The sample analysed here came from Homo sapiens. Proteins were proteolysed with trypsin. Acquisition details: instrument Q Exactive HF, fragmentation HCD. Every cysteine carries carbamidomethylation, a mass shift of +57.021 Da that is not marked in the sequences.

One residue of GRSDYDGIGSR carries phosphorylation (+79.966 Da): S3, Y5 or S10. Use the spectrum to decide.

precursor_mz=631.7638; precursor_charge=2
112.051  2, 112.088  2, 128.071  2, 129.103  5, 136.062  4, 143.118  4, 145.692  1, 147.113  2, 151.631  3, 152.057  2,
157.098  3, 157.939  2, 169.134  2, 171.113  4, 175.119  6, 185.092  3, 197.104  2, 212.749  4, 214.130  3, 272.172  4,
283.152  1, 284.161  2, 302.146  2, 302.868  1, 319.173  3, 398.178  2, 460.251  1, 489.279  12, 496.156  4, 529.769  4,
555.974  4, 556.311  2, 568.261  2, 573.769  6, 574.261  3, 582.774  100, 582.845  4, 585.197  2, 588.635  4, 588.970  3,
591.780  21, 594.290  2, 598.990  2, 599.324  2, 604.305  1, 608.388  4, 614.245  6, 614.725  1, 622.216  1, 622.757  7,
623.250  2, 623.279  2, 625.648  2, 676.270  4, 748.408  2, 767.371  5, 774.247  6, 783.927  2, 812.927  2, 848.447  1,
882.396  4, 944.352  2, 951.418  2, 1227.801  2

Judged by b4 at 496.156, y7 at 767.371 and y8 at 882.396, the fit is to S3 and not to Y5. Ion evidence (y5 at 489.279, y7 at 767.371 and b6 at 774.247) fits S3, not S10. The peptide is GRS(+79.97)DYDGIGSR; the site is S3.

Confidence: confident
Peak annotations:
* 175.12 = y1
* 319.17 = y3
* 489.28 = y5
* 604.31 = y6
* 767.37 = y7
* 882.40 = y8
* 214.13 = b2
* 496.16 = b4
* 774.25 = b6
* 944.35 = b8
* 302.15 = y3-NH3
* 951.42 = y9-H3PO4
* 197.10 = b2-NH3
* 283.15 = b3-H3PO4
* 398.18 = b4-H3PO4
* 676.27 = b6-H3PO4
* 582.77 = p-H3PO4++
* 622.76 = p-H2O++
* 623.25 = p-NH3++
* 143.12 = internal-GI-CO
* 171.11 = internal-GI
* 112.09 = immonium R-NH3